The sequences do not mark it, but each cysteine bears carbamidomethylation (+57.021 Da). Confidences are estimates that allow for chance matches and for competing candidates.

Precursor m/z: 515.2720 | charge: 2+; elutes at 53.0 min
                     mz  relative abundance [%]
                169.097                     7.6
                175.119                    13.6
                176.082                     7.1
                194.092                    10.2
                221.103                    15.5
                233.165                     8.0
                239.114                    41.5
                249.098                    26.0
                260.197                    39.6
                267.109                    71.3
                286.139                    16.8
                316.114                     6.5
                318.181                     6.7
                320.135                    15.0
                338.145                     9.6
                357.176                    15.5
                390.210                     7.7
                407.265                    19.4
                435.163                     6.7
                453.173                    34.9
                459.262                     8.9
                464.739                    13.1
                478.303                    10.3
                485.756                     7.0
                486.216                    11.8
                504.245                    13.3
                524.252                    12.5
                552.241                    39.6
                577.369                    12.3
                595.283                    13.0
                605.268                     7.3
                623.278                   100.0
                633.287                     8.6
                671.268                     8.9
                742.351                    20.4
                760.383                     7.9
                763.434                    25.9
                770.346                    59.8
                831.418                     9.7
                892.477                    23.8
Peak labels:
b6 623.278
b2 267.109
b7 770.346
a2 239.114
b5 552.241
y2 260.197
b4 453.173
b2-H2O 249.098
y7 763.434
y8 892.477
a7 742.351
y3 407.265
ADV internal 286.139
ADVA internal 357.176
b3-H2O 320.135
a6 595.283
y5 577.369
y4 478.303
b3 338.145
b6-H2O 605.268
VAF internal 318.181
b4-H2O 435.163
EAD internal 316.114
Interpretation: HEADVAFIK
Confidence in the match: almost certain
PTMs: none
Molecular formula: C47H72N12O14
Calculated monoisotopic mass: 1028.5291 Da
Precursor error: +0.3 ppm
Intensity explained: 78%
Protein match: Biotin carboxyl carrier protein of acetyl-CoA carboxylase (accB, Q5LUP2)
Residues: 6-14
Taxon: Ruegeria pomeroyi
Stretches of unproven order: I8-K9

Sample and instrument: The study covers Alteromonas macleodii and Ruegeria pomeroyi DSS-3. The sample: strain: DSS-3; material: cells; medium: glucose + acetate. Enzyme used for proteolysis: trypsin. Instrument used: Orbitrap Fusion.